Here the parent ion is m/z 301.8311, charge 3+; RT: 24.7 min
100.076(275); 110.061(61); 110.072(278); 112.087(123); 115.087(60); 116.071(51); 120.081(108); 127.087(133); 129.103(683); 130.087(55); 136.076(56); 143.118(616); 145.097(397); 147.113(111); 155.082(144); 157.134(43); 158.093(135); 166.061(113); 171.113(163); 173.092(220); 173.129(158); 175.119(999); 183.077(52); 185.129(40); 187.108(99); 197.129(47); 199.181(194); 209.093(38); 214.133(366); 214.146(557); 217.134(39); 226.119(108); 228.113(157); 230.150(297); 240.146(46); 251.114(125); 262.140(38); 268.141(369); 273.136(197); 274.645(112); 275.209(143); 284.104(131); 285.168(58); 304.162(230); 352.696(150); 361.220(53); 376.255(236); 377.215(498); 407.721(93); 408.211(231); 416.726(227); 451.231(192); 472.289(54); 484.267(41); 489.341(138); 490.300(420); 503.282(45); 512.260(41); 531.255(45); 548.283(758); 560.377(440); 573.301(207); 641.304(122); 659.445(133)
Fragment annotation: 175.119 is y1 | 304.162 is y2 | 451.231 is y3 | 226.119 is y3++ | 548.283 is y4 | 274.645 is y4++ | 352.696 is y5++ | 416.726 is y6++ | 158.093 is y1-NH3 | 531.255 is y4-NH3 | 407.721 is y6-H2O++ | 408.211 is y6-NH3++ | 183.077 is b2-NH3 | 112.087 is imm R-NH3 | 120.081 is imm F
Candidates: {"AQRPFER": 0.99}
Modifications: none
Elemental formula: C39H62N14O11
Calculated monoisotopic mass: 902.4722 Da
Backbone bonds with an ion: 6 of 6
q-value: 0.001
Protein: Transport and Golgi organization protein 1 homolog (MIA3, Q5JRA6)
Position in protein: 821-827
Species: Homo sapiens

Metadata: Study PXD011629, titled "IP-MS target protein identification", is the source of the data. Experimental condition: material: SDS-PAGE gel band of immunoprecipitate; treatment: immunoprecipitation with monoclonal antibody; extract: antibody pull-down, in-gel digest. Protease for the digest: trypsin. Fragment ions were generated by HCD.